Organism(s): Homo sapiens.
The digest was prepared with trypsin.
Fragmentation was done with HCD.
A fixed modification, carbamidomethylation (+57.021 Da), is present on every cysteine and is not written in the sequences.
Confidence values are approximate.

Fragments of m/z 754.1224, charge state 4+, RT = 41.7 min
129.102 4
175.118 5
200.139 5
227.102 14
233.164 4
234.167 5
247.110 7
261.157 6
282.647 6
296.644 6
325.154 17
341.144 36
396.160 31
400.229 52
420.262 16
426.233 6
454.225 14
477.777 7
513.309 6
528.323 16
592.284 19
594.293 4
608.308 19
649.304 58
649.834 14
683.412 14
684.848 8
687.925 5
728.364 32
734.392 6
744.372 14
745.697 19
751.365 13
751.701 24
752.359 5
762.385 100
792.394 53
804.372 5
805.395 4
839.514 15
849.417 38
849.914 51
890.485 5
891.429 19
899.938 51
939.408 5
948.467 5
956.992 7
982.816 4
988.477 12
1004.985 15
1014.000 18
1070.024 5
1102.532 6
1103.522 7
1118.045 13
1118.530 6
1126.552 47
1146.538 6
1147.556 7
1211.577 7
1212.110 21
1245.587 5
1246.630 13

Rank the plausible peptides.
HGSNPVGLPENLTNGASAGNGDDGLIPQRR
Conf.: 0.99
Other contenders: none

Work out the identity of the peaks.
175.118 (y1+), 227.102 (internal-PE), 247.110 (b5++), 296.644 (b6++), 325.154 (b7++), 341.144 (internal-PEN), 396.160 (b4+), 420.262 (y7++), 454.225 (internal-LPEN), 477.777 (y8++), 592.284 (b6+), 608.308 (b12++), 649.304 (b7+), 684.848 (y13++), 728.364 (y14++), 734.392 (a8+), 751.365 (y22+++), 751.701 (y22+++ isotope), 762.385 (b8+), 792.394 (y16++), 839.514 (y7+), 849.417 (y17++), 849.914 (b18-H2O++), 891.429 (y18-NH3++), 899.938 (y18++), 988.477 (b10+), 1004.985 (y20-NH3++), 1102.532 (b11+), 1118.045 (y22-NH3++), 1126.552 (y22++)

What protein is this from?
POTE ankyrin domain family member C (POTEC, B2RU33), residues 422 to 451; the same sequence is also encoded elsewhere (other genes: 1).